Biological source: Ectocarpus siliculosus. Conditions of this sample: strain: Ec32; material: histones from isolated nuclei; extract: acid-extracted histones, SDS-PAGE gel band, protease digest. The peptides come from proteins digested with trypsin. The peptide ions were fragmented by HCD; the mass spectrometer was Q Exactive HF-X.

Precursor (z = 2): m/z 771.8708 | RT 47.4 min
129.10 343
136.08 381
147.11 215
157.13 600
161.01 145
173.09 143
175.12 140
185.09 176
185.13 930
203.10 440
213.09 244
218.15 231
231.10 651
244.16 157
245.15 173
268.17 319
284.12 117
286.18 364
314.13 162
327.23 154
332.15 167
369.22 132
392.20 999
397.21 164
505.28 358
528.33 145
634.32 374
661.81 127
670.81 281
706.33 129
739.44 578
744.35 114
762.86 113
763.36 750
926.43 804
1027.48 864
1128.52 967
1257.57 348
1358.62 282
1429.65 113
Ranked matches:
1. LATETTYEEIC[Propionamide]AK (prob. 90%)
Modified residues: propionamide on C11
Explained intensity: 86%
Bonds covered: 12 of 12
Observed mass: 1541.727 Da
Fragment annotation:
y3 392.20
y9 1128.52
b2 185.13
y8 1027.48
y7 926.43
y6 763.36
int TE 231.10
a2 157.13
int TT 203.10
Y immonium 136.08
y5 634.32
b3 286.18
y4 505.28
y10 1257.57
y1-H2O 129.10
b3-H2O 268.17
y11 1358.62
y11-H2O++ 670.81
int TE-H2O 213.09
y2 218.15
y1 147.11
int TT-H2O 185.09
int TET 332.15
b4-H2O 397.21
int TET-H2O 314.13
int AT 173.09
y12-H2O++ 706.33
p-H2O++ 762.86
y12 1429.65